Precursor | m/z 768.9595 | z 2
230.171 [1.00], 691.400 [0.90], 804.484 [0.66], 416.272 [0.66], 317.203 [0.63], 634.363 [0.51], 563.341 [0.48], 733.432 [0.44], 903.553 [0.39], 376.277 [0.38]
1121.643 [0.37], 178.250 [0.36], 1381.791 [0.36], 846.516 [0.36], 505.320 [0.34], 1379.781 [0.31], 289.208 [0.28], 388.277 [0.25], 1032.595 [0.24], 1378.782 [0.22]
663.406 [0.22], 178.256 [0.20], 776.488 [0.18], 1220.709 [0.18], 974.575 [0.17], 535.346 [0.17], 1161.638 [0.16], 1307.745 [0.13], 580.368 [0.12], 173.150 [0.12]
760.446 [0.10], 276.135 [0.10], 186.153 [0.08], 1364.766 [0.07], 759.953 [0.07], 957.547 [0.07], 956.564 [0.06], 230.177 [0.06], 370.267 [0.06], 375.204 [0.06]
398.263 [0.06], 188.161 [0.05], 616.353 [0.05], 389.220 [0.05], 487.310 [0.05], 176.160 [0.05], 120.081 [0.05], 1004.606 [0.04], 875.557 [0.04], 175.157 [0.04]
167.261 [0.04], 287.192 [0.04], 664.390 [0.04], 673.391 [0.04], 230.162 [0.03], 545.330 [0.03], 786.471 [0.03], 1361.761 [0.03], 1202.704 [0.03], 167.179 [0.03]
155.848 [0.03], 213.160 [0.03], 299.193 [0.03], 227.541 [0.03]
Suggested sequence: [+229.1629]-SVFQLVEEK[+229.1629]
Match confidence: confident
Formula: C65[13C]8H119N13[15N]2O20
Calculated monoisotopic mass: 1535.8965 Da
Protein's organism: Desulfitobacterium hafniense
Observed mass: 1535.904 Da
Peak labels: 120.081 is Imm-F, 213.160 is int. LV, 230.171 is whole tag, 276.135 is int. FQ, 289.208 is a1, 317.203 is b1, 375.204 is int. VFQ, 376.277 is y1, 388.277 is a2, 389.220 is int. FQL, 398.263 is b2-H2O, 416.272 is b2, 487.310 is y2-H2O, 505.320 is y2, 535.346 is a3, 545.330 is b3-H2O, 563.341 is b3, 616.353 is y3-H2O, 634.363 is y3, 663.406 is a4, 673.391 is b4-H2O, 691.400 is b4, 733.432 is y4, 759.953 is p-H2O²⁺, 760.446 is p-NH3²⁺, 776.488 is a5, 786.471 is b5-H2O, 804.484 is b5, 846.516 is y5, 875.557 is a6, 903.553 is b6, 956.564 is y6-H2O, 957.547 is y6-NH3, 974.575 is y6, 1004.606 is a7, 1032.595 is b7, 1121.643 is y7, 1161.638 is b8, 1202.704 is y8-H2O, 1220.709 is y8

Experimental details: The sample was obtained from Desulfitobacterium hafniense DCB-2. Recorded for this sample: strain: DCB-2; material: cells; extract: OFF-Gel peptide fraction; fraction: 03. Peptides were produced with trypsin as the protease. How were the spectra acquired? On Orbitrap Fusion Lumos, using HCD.